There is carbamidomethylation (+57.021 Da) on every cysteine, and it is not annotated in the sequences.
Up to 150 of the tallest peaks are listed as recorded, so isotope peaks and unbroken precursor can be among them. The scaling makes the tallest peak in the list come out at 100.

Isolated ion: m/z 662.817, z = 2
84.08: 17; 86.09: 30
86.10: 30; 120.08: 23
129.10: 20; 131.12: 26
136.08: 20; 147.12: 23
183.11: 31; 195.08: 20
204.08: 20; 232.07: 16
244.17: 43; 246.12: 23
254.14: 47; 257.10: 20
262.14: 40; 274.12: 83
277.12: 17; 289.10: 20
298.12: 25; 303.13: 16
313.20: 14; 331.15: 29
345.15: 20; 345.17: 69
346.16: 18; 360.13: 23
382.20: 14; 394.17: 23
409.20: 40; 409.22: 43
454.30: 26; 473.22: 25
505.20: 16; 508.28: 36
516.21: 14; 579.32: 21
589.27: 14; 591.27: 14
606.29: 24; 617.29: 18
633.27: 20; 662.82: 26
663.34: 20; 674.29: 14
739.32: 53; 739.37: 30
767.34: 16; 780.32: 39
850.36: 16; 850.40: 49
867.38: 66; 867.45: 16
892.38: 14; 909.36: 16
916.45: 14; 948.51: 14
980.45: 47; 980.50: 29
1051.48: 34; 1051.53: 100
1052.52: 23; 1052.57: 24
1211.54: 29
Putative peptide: LCALQCAVFDK - 99%
Elemental formula: C57H93N15O17S2
Monoisotopic mass: 1323.6315 Da
Explained intensity: 36%
Backbone bonds with an ion: 8 of 10
Organism: Homo sapiens
Neutral mass: 1323.619 Da
Order not shown by the fragments: L4-C6
What each peak is: imm. F 120.08 | y_1-H2O 129.10 | y_1 147.12 | a_2 246.12 | y_2 262.14 | b_2 274.12 | internal CAV 331.15 | b_3 345.17 | y_3 409.22 | internal CALQ 473.22 | y_4 508.28 | y_5 579.32 | y_10(2+) 606.29 | y_7-NH3 850.36 | b_8 916.45 | y_8 980.50 | y_9 1051.53 | y_10 1211.54

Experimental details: Material from Homo sapiens was analysed. Experimental condition: material: induced pluripotent stem cells; strain: 32R1-P32. Proteins were cut into peptides with trypsin. Which instrument? TripleTOF 5600.